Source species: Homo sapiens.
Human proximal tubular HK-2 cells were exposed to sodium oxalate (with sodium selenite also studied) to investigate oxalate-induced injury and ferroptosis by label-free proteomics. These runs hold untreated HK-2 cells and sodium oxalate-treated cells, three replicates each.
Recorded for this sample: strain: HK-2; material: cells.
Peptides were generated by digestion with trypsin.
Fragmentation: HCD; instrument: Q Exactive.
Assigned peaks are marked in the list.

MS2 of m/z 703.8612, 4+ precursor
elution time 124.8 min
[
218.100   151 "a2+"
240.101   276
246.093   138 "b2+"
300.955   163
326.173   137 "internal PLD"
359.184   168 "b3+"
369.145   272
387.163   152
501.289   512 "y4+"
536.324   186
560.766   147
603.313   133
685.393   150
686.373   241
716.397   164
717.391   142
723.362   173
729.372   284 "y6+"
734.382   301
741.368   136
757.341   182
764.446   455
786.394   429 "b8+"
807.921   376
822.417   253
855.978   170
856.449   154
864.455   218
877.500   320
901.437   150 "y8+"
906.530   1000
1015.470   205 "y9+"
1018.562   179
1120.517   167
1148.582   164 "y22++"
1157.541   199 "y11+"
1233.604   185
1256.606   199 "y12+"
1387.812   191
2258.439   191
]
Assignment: NMITGTAPLDGC[+57.0215]ILVVAANDGPMPQTR
Chance of being right: 90%
Alternative assignments: none in contention
PTMs: carbamidomethylation on C12; Formula: C118H198N34O39S3; Monoisotopic mass: 2811.3718 Da; Error: +15.6 ppm; Matched intensity: 29%; Backbone bonds with an ion: 10 of 26; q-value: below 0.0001; Source protein: Elongation factor Tu, mitochondrial (TUFM, P49411); Position in protein: 139-165; Observed mass: 2811.416 Da; Order not fixed by the main ion series: N1-M2, T4-G5, T6-P8, L9-V15, D20-G21, P22-M23, P24-R27